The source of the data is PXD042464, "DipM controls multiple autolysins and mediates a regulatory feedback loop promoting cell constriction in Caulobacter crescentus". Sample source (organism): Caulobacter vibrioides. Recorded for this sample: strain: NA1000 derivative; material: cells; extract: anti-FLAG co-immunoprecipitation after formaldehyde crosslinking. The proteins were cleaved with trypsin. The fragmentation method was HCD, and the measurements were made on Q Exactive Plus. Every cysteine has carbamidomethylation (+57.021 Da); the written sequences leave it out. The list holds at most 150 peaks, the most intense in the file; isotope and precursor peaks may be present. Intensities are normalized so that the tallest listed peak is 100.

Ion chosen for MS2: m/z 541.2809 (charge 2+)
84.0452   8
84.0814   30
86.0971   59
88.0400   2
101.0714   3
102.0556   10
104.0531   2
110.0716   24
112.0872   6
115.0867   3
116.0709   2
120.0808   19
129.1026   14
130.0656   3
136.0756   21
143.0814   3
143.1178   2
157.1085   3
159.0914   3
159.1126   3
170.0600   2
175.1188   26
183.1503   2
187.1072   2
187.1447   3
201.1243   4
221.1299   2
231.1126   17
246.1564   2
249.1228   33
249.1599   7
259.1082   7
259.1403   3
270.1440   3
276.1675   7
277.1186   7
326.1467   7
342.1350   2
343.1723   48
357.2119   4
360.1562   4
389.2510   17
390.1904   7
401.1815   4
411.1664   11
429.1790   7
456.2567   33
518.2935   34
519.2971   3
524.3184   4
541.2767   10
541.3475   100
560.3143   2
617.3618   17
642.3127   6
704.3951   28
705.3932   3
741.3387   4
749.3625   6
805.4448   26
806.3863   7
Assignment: EFTSVELTR (confidence 99%)
PTMs: none
Formula: C47H76N12O17
Precursor error: +1.9 ppm
Bond coverage: 7 of 8
Source protein: Glutamyl-tRNA(Gln) amidotransferase subunit A (gatA, B8GZJ5)
Protein positions: 19-27
Neutral mass: 1080.547 Da
Residues whose order the peaks leave open: E1-F2
Fragment assignments:
  84.05 imm(E-H2O)
  86.10 imm(L/I)
  102.06 a(1)
  112.09 imm(R-NH3)
  120.08 imm(F)
  157.11 y(1)-H2O
  159.11 SV-CO internal
  175.12 y(1)
  187.11 SV internal
  249.12 a(2)
  259.11 b(2)-H2O
  259.14 y(2)-NH3
  276.17 y(2)
  277.12 b(2)
  360.16 b(3)-H2O
  389.25 y(3)
  518.29 y(4)
  519.30 y(4) M+1
  541.28 precursor++
  617.36 y(5)
  704.40 y(6)
  705.39 y(6) M+1
  805.44 y(7)
  806.39 b(7)